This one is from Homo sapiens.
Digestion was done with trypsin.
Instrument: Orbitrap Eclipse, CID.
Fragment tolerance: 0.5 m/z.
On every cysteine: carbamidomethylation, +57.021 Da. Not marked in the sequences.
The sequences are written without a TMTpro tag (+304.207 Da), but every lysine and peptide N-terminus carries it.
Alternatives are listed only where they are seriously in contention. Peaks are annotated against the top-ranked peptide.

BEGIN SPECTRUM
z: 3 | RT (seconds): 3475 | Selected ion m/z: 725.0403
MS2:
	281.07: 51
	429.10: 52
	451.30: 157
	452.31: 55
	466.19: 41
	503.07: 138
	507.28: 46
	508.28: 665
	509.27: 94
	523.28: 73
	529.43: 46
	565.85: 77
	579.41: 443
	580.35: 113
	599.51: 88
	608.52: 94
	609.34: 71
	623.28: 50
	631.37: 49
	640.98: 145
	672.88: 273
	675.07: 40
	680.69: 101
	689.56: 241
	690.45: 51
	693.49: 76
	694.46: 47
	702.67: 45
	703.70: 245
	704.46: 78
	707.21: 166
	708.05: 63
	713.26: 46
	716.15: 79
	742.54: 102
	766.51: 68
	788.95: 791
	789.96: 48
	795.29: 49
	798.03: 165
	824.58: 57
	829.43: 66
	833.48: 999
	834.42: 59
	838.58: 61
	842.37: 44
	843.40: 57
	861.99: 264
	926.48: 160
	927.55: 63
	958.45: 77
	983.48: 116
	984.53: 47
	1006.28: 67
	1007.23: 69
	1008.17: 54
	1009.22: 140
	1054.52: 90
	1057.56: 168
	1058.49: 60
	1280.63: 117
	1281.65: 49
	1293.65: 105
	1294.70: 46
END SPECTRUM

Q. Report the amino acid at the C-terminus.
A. That is lysine (K).

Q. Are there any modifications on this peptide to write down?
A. Nope.

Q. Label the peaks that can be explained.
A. y1 = 451.30, y1 13C = 452.31, y2 or y7++ = 508.28, y3 = 579.41, y3 13C = 580.35, b8-H2O++ or y9-H2O++ = 599.51, y9++ or b8++ = 608.52, b3-NH3 = 631.37, b9++ = 672.88, y4 = 742.54, b11-H2O++ = 788.95, b4 = 795.29, b11++ = 798.03, y5 = 829.43, b12++ = 833.48, b13++ = 861.99, b6 = 1057.56, b6 13C = 1058.49

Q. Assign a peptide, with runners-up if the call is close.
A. NNDFYVTGESYAGK - almost certain, 99%

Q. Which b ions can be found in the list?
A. b4, b6, b9, b11, b12 and b13.